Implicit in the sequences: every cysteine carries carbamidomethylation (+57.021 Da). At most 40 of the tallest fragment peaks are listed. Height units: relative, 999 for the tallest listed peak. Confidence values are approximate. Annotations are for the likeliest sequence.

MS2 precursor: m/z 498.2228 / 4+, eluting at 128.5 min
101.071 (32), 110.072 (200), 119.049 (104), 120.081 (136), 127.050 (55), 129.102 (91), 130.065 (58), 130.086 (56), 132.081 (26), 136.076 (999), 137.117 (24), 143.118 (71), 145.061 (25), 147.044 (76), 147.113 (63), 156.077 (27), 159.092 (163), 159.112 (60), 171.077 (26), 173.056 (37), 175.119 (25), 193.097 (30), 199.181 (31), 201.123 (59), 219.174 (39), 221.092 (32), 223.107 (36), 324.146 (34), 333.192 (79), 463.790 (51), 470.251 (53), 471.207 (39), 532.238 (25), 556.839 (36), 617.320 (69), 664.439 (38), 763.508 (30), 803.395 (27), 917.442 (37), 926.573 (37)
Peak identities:
y1 +K 147.11
y2 +W 333.19
y3 +H 470.25
y4 +F 617.32
y5 +W 803.40
y6 +N 917.44
b2 +YG 221.09
y1-H2O 129.10
y1-NH3 130.09
a2 193.10
GD-CO internal 145.06
GD internal 173.06
HW internal 324.15
imm Q 101.07
imm H 110.07
imm F 120.08
imm Y 136.08
imm W 159.09
Best hit: YGDNN(deam)HSQGVNWFHWK 30% or YGDN(deam)NHSQGVNWFHWK 30% or YGDNNHSQ(deam)GVNWFHWK 20% or YGDNNHSQGVNWFHWK via the M+1 peak 10%
Taxon: Homo sapiens
Measured neutral mass: 1988.862 Da

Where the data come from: Sample organism: Homo sapiens. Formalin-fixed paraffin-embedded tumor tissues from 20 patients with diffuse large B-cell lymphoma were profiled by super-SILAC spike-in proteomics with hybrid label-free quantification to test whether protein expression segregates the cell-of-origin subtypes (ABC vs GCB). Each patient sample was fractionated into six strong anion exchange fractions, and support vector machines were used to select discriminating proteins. Conditions of this sample: material: formalin-fixed paraffin-embedded tumor tissue; clinical group: diffuse large B-cell lymphoma; mixed: patient tumor and super-SILAC cell line standard; extract: tryptic peptides, strong anion exchange fractionation. Protein cleavage by trypsin. How were the ions fragmented? By HCD.